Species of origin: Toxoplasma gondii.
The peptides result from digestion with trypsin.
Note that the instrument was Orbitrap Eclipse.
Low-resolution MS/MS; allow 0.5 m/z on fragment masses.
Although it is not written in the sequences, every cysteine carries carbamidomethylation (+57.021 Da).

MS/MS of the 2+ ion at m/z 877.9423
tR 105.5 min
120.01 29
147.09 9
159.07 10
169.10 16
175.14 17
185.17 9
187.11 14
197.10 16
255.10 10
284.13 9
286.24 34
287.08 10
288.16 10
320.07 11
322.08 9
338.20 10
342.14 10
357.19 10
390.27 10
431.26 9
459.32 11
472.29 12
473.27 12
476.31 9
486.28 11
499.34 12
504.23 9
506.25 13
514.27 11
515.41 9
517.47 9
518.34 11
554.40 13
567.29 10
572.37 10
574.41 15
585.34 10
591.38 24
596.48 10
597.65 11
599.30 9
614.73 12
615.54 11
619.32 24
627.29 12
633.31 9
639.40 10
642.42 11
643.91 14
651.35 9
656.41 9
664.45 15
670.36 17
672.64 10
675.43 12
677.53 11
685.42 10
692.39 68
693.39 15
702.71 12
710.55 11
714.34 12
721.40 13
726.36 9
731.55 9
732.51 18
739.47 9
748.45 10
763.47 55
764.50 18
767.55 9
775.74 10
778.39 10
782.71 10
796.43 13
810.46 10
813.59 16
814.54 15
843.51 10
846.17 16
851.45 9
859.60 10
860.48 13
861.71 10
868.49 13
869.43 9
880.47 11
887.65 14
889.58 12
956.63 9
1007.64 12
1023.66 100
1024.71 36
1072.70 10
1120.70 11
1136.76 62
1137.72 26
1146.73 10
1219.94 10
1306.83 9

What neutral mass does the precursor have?
Take the m/z, subtract 1.00728, multiply what remains by 2, and you get 1753.870 Da.

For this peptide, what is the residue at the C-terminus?
Arginine, symbol R.

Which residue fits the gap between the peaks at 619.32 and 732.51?
That is a gap of 113.19, so it matches leucine or isoleucine (L/I) (residue mass 113.08).

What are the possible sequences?
1. DAFDGLIFLAPQEYR - 0.99

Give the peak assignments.
120.01	Imm-F
159.07	a2
169.10	b2-H2O
175.14	y1
187.11	b2
338.20	y2
431.26	b4-H2O
506.25	b5
591.38	a6
619.32	b6
692.39	y5
693.39	y5 isotope
732.51	b7
763.47	y6
764.50	y6 isotope
1023.66	y8
1024.71	y8 isotope
1136.76	y9
1137.72	y9 isotope
1306.83	y11

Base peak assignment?
m/z: 1023.66 | Ion: y8 | Description: the last 8 residues (FLAPQEYR), charge 1+

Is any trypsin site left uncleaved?
The peptide contains none.